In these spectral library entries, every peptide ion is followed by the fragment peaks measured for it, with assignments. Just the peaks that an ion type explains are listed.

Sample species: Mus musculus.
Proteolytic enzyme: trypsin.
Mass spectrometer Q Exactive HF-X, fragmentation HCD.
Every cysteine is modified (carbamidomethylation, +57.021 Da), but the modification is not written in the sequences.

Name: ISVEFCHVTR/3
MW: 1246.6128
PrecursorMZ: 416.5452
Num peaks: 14
110.0717 575 immonium H
120.0811 322 immonium F
173.1288 386 a(2)
175.1192 999 y(1)
201.1234 489 b(2)
375.2330 206 y(3)
410.2025 232 y(6)^2+
465.7174 337 y(7)-18^2+
474.7199 230 y(7)^2+
524.2552 246 y(8)^2+
567.7725 301 y(9)^2+
672.3154 284 y(5)
819.3917 373 y(6)
948.4365 421 y(7)
Match confidence: 99%

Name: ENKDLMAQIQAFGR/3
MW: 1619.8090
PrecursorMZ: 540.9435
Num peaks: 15
101.0715 342 immonium Q
102.0554 217 a(1)
104.0533 232 immonium M
120.0812 704 immonium F
175.1195 299 y(1)
232.1401 127 y(2)
379.2094 282 y(3)
450.2466 631 y(4)
561.2789 217 y(5)-17
578.3058 999 y(5)
582.2919 150 b(5)-18
691.3914 550 y(6)
713.3345 217 b(6)-18
819.4493 122 y(7)
930.4446 148 b(8)
Match confidence: 99%